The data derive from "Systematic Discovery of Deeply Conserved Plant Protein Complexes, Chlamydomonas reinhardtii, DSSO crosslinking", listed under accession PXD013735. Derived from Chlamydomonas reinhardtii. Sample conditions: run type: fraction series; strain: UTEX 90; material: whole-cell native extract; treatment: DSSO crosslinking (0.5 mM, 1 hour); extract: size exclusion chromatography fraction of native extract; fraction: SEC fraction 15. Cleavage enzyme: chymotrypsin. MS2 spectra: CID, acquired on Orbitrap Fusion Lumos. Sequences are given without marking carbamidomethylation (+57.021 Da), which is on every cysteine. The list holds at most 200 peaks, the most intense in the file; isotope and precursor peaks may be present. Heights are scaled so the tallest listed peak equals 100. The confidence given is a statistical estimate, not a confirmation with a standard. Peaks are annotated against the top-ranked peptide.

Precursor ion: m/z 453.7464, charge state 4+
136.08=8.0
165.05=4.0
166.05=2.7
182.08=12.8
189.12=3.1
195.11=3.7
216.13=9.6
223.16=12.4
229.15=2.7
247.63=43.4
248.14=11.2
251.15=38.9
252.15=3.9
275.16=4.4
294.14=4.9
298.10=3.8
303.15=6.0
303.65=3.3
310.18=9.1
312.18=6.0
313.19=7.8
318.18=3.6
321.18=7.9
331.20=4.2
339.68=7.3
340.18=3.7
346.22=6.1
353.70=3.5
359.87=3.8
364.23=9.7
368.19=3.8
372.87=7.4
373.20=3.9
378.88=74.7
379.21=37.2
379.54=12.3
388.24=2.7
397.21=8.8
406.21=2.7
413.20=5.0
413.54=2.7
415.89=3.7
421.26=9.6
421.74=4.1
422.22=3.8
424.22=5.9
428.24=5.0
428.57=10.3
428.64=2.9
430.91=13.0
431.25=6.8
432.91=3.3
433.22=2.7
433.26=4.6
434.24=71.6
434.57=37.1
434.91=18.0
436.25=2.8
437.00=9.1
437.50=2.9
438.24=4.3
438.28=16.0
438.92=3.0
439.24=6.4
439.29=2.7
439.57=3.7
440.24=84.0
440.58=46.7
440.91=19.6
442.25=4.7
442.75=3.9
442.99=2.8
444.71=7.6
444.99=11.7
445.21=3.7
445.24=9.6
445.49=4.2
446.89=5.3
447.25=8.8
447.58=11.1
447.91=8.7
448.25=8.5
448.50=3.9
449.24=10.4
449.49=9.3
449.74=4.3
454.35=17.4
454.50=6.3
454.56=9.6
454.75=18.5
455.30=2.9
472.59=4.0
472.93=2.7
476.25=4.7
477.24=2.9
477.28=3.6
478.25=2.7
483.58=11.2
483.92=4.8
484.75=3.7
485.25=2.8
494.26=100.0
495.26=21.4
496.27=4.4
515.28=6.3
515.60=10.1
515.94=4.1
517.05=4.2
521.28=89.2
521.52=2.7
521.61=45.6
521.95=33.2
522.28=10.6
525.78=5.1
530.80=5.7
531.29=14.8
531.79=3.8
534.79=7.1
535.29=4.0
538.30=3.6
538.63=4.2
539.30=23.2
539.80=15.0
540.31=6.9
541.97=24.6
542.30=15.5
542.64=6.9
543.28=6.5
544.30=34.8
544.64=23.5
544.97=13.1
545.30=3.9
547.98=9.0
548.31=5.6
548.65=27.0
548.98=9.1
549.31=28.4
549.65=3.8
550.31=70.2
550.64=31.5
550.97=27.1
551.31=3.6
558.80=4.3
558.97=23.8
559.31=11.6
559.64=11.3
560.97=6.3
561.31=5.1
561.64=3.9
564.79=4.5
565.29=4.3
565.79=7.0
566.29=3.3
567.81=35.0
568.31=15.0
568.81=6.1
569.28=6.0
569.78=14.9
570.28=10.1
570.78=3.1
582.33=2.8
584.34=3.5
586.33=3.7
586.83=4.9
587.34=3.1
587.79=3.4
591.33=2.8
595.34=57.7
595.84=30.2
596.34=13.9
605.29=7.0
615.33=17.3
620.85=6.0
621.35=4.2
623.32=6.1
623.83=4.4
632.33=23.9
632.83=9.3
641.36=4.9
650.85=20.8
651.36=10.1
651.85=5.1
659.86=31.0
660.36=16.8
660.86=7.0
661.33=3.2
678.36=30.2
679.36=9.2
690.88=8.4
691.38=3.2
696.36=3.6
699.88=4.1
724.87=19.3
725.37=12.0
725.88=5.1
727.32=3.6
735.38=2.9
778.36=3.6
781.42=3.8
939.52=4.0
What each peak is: 182.08 y1; 310.18 y2; 397.21 y3; 494.26 y4; 247.63 y4++; 539.30 y9++; 359.87 y9+++; 567.81 y10++; 378.88 y10+++; 632.33 y11++; 696.36 y12++; 724.87 y13++; 483.58 y13+++; 781.42 y14++; 521.28 y14+++; 558.97 y15+++; 251.15 b2; 364.23 b3; 421.26 b4; 549.31 b5; 275.16 b5++; 678.36 b6; 339.68 b6++; 735.38 b7; 368.19 b7++; 531.29 b10++; 595.34 b11++; 659.86 b12++; 440.24 b12+++; 472.59 b13+++; 544.30 b15+++; 476.25 y4-H2O; 477.24 y4-NH3; 605.29 y5-H2O; 303.15 y5-H2O++; 558.80 y10-H2O++; 623.32 y11-H2O++; 346.22 b3-H2O; 661.33 b6-NH3; 586.33 b11-H2O++; 586.83 b11-NH3++; 650.85 b12-H2O++; 223.16 a2; 449.24 p-H2O++++; 449.49 p-NH3++++; 216.13 internal SK; 313.19 internal PSK; 455.30 internal PKTK; 584.34 internal PKTKE; 136.08 Y immonium; 248.14 y4++ M+1; 252.15 b2 M+1; 303.65 y5-H2O++ M+1; 340.18 b6++ M+1; 379.21 y10+++ M+1; 379.54 y10+++ M+2; 440.58 b12+++ M+1; 440.91 b12+++ M+2; 449.74 p-NH3++++ M+1; 472.93 b13+++ M+1; 483.92 y13+++ M+1; 495.26 y4 M+1; 496.27 y4 M+2; 521.61 y14+++ M+1; 521.95 y14+++ M+2; 522.28 y14+++ M+3; 531.79 b10++ M+1; 539.80 y9++ M+1; 540.31 y9++ M+2; 544.64 b15+++ M+1; 544.97 b15+++ M+2; 559.31 y15+++ M+1; 559.64 y15+++ M+2; 568.31 y10++ M+1; 568.81 y10++ M+2; 595.84 b11++ M+1; 596.34 b11++ M+2; 623.83 y11-H2O++ M+1; 632.83 y11++ M+1; 651.36 b12-H2O++ M+1; 651.85 b12-H2O++ M+2; 660.36 b12++ M+1; 660.86 b12++ M+2; 679.36 b6 M+1; 725.37 y13++ M+1; 725.88 y13++ M+2
Putative IDs: {"HLLGQEGPKTKEPSKY": 0.99}
Formula: C81H130N22O25
Precursor mass error: -0.7 ppm
Intensity explained: 62%
Source protein: Coatomer subunit gamma (CHLRE_06g310750v5, A0A2K3DRN1)
Species: Chlamydomonas reinhardtii